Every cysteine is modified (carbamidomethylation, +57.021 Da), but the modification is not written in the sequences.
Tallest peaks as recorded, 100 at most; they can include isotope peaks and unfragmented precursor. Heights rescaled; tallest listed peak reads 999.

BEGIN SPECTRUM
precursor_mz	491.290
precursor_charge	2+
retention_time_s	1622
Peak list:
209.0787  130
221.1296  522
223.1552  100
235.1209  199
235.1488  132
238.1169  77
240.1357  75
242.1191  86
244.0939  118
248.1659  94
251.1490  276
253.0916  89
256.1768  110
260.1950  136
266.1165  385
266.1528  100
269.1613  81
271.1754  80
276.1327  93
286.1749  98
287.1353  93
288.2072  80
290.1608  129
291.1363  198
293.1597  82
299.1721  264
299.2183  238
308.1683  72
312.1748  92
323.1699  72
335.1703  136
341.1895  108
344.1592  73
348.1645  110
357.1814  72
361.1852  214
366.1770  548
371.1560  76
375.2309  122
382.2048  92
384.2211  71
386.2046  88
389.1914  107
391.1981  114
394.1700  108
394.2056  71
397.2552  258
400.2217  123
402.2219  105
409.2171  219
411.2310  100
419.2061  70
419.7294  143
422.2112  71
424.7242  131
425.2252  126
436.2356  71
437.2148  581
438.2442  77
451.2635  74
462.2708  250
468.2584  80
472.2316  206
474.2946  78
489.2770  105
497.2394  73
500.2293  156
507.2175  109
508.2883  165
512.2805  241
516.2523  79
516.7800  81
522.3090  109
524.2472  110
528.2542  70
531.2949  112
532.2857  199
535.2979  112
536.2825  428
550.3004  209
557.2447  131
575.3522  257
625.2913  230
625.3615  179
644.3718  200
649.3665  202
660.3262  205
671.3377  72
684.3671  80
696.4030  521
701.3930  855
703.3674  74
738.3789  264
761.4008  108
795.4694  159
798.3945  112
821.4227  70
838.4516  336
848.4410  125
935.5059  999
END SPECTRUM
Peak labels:
m/z 260.1950: y2
m/z 397.2552: y3
m/z 512.2805: y4
m/z 625.3615: y5
m/z 696.4030: y6
m/z 795.4694: y7
m/z 286.1749: b3
Peptide: SVVALDHLK (strong, 90%)
Modifications: none
Theoretical neutral mass: 980.5655 Da
Intensity explained: 10%
Backbone bonds with an ion: 6 of 8
Taxon: Arabidopsis thaliana
Observed mass: 980.565 Da

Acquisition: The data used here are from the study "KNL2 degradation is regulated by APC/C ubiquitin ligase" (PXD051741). Sample species: Arabidopsis thaliana. Recorded for this sample: extract: IgG bead affinity purification, in-gel tryptic digest. Proteolysis was carried out with trypsin. Run on maXis.